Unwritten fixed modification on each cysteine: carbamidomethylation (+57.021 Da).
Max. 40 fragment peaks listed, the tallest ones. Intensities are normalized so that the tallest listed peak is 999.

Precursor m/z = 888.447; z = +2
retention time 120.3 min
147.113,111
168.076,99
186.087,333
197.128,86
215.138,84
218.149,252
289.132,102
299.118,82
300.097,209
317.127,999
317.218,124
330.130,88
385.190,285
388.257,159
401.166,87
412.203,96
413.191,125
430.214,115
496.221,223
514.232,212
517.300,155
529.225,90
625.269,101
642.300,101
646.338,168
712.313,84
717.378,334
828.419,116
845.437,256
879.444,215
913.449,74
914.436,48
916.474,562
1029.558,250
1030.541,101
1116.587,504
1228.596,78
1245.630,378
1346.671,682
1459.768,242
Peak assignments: 147.11 y1; 218.15 y2; 317.22 y3; 388.26 y4; 517.30 y5; 646.34 y6; 717.38 y7; 845.44 y8; 916.47 y9; 1029.56 y10; 1116.59 y11; 1245.63 y12; 1346.67 y13; 1459.77 y14; 186.09 b2; 317.13 b3; 430.21 b4; 1228.60 y12-NH3; 168.08 b2-H2O; 299.12 b3-H2O; 300.10 b3-NH3; 412.20 b4-H2O; 514.23 b5-NH3; 913.45 b9-H2O; 914.44 b9-NH3; 289.13 a3; 879.44 p-H2O++; 197.13 int(IT-H2O); 215.14 int(IT); 330.13 int(AEE); 401.17 int(AEEA)
Leading candidate: QGMITESLAQAEEAVAK - 99%
Calculated monoisotopic mass: 1774.8771 Da
Intensity explained: 85%
Bond coverage: 15 of 16
Organism: Bdellovibrio bacteriovorus

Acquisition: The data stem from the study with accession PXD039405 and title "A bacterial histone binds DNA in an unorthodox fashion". Sample conditions: organism: Bdellovibrio bacteriovorus; material: cells; extract: whole cell extract; method: Q Exactive, HCD, 120 min gradient. The sample was digested using trypsin. Fragmentation used: HCD.